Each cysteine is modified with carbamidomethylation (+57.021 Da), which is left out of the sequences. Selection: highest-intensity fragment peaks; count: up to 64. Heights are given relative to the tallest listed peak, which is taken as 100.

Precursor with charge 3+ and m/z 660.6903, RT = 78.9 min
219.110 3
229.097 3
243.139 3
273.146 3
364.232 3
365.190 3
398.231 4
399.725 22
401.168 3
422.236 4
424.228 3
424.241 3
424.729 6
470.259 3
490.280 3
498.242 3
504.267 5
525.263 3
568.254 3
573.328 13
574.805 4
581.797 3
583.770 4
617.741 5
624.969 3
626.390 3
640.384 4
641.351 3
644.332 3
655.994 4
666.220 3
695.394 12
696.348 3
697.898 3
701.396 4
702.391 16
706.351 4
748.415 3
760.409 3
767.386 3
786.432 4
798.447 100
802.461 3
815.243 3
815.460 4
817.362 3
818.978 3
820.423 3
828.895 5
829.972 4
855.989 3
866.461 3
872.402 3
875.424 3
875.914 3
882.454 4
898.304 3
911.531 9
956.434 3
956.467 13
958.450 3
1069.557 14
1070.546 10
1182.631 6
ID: FHPSILTCLLPQLTSPR (prob. 90%)
Molecular formula: C90H146N24O24S
Precursor mass error: -8.7 ppm
Intensity explained: 49%
Protein: Cullin-associated NEDD8-dissociated protein 1 (CAND1, Q86VP6)
Species: Homo sapiens
Termini: one end was not made by the enzyme
Identified fragments:
798.447	y7
399.725	y7++
1069.557	b9
956.467	b8
573.328	y5
695.394	b6
911.531	y8
1182.631	b10
701.396	y6

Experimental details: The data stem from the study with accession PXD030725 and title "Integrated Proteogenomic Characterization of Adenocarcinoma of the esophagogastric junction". This sample is of Homo sapiens origin. The sample: material: esophagogastric junction tissue. Protease for the digest: trypsin. Acquisition was done on autoflex.